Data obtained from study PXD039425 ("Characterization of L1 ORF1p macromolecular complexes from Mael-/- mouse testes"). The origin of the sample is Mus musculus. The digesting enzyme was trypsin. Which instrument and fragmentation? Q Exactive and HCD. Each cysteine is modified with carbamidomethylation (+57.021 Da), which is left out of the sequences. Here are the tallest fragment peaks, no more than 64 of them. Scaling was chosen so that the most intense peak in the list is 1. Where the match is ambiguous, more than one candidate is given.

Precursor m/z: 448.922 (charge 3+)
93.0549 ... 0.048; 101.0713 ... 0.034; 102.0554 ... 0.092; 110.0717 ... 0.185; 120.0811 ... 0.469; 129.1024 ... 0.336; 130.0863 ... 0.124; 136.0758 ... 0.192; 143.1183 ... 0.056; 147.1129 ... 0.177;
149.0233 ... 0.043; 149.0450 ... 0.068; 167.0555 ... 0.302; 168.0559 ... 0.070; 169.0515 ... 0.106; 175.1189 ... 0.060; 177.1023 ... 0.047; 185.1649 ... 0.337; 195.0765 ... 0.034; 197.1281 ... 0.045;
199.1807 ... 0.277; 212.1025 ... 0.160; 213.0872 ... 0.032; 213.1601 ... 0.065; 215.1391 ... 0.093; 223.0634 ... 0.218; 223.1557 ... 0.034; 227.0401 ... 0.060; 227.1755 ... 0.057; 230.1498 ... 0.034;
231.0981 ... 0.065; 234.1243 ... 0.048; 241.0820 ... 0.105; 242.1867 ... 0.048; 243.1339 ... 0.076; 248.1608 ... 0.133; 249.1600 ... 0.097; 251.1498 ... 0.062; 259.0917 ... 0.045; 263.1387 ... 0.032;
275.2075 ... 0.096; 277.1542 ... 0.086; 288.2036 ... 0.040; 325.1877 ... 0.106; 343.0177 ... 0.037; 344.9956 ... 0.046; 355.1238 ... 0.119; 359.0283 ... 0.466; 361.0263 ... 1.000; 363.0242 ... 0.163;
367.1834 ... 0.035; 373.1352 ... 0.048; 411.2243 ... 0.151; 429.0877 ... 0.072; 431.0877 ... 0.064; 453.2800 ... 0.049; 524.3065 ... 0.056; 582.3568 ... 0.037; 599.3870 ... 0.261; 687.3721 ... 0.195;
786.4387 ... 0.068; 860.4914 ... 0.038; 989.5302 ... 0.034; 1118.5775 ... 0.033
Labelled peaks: 120.0811 (imm F), 129.1024 (y1-H2O), 199.1807 (a2), 599.3870 (y5), 147.1129 (y1), 411.2243 (y10+++), 130.0863 (y1-NH3), 355.1238 (EEN-H2O internal), 325.1877 (PNI internal), 275.2075 (y2), 102.0554 (imm E), 227.1755 (b2), 453.2800 (PNIK internal), 373.1352 (EEN internal), 860.4914 (y7), 582.3568 (y5-NH3), 989.5302 (y8), 1118.5775 (y9)
Match: IIEENFPNIKK (50%) / IIEENFPNLKK (50%)
Observed mass: 1343.744 Da